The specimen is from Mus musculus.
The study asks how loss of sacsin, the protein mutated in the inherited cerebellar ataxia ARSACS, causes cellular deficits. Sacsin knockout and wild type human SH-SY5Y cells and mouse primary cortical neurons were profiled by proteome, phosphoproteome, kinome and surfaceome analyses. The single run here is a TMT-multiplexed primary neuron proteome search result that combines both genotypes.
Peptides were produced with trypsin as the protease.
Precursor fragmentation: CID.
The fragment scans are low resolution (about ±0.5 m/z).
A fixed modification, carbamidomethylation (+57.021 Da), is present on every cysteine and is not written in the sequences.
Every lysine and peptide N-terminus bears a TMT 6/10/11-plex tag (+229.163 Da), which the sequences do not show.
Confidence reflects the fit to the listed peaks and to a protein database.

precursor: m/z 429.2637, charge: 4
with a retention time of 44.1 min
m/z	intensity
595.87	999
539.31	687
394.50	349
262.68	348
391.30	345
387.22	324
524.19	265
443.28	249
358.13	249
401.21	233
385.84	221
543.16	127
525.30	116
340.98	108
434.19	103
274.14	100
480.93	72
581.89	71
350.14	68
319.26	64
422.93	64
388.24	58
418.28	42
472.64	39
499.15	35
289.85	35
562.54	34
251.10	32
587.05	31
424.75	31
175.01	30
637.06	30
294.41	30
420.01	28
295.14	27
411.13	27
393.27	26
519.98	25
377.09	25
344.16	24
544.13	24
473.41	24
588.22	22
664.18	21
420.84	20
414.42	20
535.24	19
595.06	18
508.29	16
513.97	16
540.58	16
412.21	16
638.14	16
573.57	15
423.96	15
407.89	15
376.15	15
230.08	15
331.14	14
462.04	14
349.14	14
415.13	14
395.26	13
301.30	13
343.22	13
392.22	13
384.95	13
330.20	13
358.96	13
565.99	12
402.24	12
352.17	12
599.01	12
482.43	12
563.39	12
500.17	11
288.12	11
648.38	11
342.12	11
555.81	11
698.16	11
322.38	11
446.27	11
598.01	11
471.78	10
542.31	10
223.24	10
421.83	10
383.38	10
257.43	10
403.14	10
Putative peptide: TPDRAPPLLHLVR - secure
Elemental formula: C75[13C]4H133N22[15N]O19
Calculated monoisotopic mass: 1713.0253 Da
Protein: Tyrosine-protein phosphatase non-receptor type 5 (Ptpn5, P54830)
Precursor neutral mass: 1713.026 Da
Ion assignments: 175.01 = y1, 274.14 = y2, 387.22 = y3, 524.19 = y4, 262.68 = y4^2, 391.30 = y10^3, 543.16 = b3, 385.84 = b5^2, 434.19 = b6^2, 539.31 = b8^2, 595.87 = b9^2, 443.28 = b10^3, 388.24 = y3 isotope, 525.30 = y4 isotope, 544.13 = b3 isotope